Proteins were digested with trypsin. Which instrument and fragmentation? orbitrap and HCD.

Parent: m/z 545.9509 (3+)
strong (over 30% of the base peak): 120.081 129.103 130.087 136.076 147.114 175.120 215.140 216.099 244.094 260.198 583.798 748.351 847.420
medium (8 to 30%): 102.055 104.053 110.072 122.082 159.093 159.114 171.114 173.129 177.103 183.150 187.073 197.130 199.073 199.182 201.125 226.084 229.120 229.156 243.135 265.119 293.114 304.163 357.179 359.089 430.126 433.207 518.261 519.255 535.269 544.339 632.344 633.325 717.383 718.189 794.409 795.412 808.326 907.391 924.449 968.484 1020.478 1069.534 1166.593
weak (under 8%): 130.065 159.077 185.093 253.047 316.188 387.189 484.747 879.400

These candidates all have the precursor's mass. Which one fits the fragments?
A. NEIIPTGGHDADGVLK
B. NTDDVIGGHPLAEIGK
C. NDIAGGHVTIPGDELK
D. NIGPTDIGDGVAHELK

It is A, NEIIPTGGHDADGVLK.

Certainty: 99%
Interpreted peaks: y_1+ (147.11), y_2+ (260.20), y_7+ (717.38), y_10+ (968.48), y_10++ (484.75), y_11+ (1069.53), y_11++ (535.27), y_12+ (1166.59), y_12++ (583.80), b_2+ (244.09), b_3+ (357.18), y_1-H2O+ (129.10), y_1-NH3+ (130.09), b_2-H2O+ (226.08), a_2+ (216.10), Imm-E (102.06), Imm-H (110.07)